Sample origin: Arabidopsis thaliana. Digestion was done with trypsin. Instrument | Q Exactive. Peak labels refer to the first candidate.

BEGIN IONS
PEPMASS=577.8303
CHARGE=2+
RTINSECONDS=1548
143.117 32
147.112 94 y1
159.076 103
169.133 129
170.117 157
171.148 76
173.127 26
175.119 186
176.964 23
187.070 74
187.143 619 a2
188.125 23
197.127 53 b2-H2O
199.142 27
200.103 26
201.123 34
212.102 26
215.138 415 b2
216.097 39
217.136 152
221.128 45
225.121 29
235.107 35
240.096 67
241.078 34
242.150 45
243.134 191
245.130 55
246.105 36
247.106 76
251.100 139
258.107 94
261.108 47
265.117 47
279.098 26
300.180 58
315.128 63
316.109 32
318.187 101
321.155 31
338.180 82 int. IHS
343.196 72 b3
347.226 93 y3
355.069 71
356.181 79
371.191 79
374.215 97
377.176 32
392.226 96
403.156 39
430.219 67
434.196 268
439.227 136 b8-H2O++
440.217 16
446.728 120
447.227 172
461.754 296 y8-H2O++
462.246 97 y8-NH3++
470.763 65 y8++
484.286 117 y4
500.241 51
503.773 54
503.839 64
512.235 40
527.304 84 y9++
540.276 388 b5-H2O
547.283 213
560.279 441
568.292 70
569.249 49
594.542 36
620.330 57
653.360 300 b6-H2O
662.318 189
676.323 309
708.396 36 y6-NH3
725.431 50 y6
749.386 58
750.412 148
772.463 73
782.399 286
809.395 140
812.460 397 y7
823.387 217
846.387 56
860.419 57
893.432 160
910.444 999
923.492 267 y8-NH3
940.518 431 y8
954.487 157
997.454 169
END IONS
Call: TLQSQIHSLK [almost certain]
Formula: C50H87N15O16 | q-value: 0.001 | Precursor neutral mass: 1153.646 Da